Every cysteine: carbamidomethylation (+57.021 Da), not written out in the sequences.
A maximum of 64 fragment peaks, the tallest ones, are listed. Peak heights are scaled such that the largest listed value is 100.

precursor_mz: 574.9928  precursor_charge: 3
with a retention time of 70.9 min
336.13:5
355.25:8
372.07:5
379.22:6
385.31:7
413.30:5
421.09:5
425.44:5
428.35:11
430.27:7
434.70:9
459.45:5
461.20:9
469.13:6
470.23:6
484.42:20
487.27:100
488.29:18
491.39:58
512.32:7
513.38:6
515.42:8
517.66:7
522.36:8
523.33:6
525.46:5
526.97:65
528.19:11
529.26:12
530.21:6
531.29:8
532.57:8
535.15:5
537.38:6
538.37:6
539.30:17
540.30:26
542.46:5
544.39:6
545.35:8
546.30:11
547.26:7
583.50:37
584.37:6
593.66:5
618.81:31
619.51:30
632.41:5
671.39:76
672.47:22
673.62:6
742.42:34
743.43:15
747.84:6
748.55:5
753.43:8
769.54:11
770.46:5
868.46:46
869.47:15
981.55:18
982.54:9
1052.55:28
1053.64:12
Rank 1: LAEAVVDAVLAIAPADGK (near certain)
Formula: C77H131N19O25
Mass error: +0.1 ppm
Explained intensity: 70%
Backbone bonds with an ion: 8 of 17
From protein: Chaperonin alpha subunit (TCDM_04101, V5B209)
Location: 147-164
Species: Trypanosoma cruzi
Order not shown by the fragments: L1-A4, V6-A8, P14-K18
Labelled peaks: [(487.27, "y5"), (671.39, "y7"), (742.42, "y8"), (428.35, "y9^2+"), (385.31, "b4"), (484.42, "b5"), (769.54, "b8"), (868.46, "b9"), (434.70, "b9^2+"), (981.55, "b10"), (491.39, "b10^2+"), (1052.55, "b11"), (526.97, "b11^2+"), (583.50, "b12^2+"), (618.81, "b13^2+"), (470.23, "y5-NH3"), (540.30, "y6-H2O"), (488.29, "y5 isotope"), (672.47, "y7 isotope"), (743.43, "y8 isotope"), (770.46, "b8 isotope"), (869.47, "b9 isotope"), (982.54, "b10 isotope"), (1053.64, "b11 isotope")]

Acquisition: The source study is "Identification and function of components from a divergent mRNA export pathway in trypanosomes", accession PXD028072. Origin (species): Trypanosoma cruzi Dm28c. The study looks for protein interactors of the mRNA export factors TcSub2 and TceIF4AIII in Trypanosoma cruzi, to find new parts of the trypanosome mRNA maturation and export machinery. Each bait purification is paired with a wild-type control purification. Experimental condition: strain: Dm28c; treatment: pull-down bait TcSub2. Enzyme used for proteolysis: trypsin. What were the spectra measured on? LTQ Orbitrap XL ETD. MS2 resolution: low (0.5 m/z tolerance).